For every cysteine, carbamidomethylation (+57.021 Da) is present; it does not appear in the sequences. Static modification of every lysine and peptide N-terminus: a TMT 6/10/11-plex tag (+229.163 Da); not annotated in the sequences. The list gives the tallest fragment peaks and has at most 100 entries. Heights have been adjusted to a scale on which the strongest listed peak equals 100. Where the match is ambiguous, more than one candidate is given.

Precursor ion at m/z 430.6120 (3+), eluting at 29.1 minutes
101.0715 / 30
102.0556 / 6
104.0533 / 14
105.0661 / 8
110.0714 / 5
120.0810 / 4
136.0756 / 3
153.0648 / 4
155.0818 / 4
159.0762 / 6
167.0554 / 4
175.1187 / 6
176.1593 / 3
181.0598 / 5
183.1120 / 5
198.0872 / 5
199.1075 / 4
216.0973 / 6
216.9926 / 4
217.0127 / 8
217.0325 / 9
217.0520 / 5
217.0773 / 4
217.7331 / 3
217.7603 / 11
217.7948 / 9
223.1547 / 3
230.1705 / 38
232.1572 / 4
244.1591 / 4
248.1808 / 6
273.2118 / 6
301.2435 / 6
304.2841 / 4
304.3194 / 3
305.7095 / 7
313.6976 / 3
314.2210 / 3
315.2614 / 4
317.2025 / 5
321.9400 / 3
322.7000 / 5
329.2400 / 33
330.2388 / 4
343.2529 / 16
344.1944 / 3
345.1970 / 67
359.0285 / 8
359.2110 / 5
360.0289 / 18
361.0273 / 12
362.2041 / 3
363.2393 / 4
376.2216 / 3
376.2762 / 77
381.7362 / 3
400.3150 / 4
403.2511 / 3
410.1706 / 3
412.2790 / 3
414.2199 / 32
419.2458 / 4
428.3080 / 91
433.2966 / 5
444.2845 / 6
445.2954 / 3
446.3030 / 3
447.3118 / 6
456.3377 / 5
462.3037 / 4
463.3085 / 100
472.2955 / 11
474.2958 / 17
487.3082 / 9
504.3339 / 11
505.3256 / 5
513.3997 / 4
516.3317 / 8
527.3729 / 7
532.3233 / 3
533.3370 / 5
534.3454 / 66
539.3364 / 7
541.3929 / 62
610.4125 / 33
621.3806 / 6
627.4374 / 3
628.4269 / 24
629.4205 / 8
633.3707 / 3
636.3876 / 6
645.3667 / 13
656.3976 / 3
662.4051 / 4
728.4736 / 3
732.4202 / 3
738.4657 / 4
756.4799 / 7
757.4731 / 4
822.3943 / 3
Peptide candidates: {"VVLSQASK": 0.99}
Error: +1.7 ppm
Explained intensity: 55%
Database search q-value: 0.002
Source protein: Protein transport protein Sec31A (Sec31a, Q9Z2Q1)
Residues: 1239-1246
Taxon: Rattus norvegicus
Observed mass: 1288.814 Da
Annotated peaks:
Q immonium: 101.0715
int. AS: 159.0762
int. SQ-H2O: 198.0872
int. SQ: 216.0973
y2-H2O^2: 223.1547
tag ion: 230.1705
y2^2: 232.1572
a1: 301.2435
y4-H2O^2: 322.7000
b1: 329.2400
y1: 376.2762
a2: 400.3150
b2: 428.3080
y2-H2O: 445.2954
y2: 463.3085
y7-H2O^2: 472.2955
a3: 513.3997
y3-H2O: 516.3317
y3: 534.3454
b3: 541.3929
b4-H2O: 610.4125
b4: 628.4269
y4: 662.4051
b5-H2O: 738.4657
b5: 756.4799

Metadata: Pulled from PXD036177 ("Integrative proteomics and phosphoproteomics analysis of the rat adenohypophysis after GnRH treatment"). Biological source: Rattus norvegicus. The sample: material: adenohypophysis; multiplexed conditions: negative control and GnRH (gonadorelin) treated. Cleavage enzyme: trypsin. Acquisition: HCD on Q Exactive HF.